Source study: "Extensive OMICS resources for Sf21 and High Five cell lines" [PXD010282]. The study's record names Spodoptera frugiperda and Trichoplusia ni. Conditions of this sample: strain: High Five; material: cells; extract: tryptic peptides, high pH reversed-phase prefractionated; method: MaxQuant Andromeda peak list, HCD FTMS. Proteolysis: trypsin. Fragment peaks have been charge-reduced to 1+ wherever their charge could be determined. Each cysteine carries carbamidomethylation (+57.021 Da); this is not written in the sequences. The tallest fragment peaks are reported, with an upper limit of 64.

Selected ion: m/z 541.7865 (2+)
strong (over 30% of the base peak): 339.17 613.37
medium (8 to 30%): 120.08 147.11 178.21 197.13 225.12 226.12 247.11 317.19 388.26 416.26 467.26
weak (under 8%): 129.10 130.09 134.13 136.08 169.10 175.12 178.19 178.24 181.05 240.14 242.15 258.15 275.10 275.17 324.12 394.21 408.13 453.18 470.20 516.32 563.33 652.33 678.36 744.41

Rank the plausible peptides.
(pyro)-QLNMPQIQK
Confidence: 0.99

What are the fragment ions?
y1-H2O 129.10, y1-NH3 130.09, y1 147.11, a2 197.13, b2 225.12, internal-PQ 226.12, internal-QI 242.15, y2-NH3 258.15, y2 275.17, b3 339.17, y3 388.26, b4-NH3 453.18, internal-PQIQ 467.26, b4 470.20, y4 516.32, y5 613.37, y6 744.41

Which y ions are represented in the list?
y1, y2, y3, y4, y5 and y6.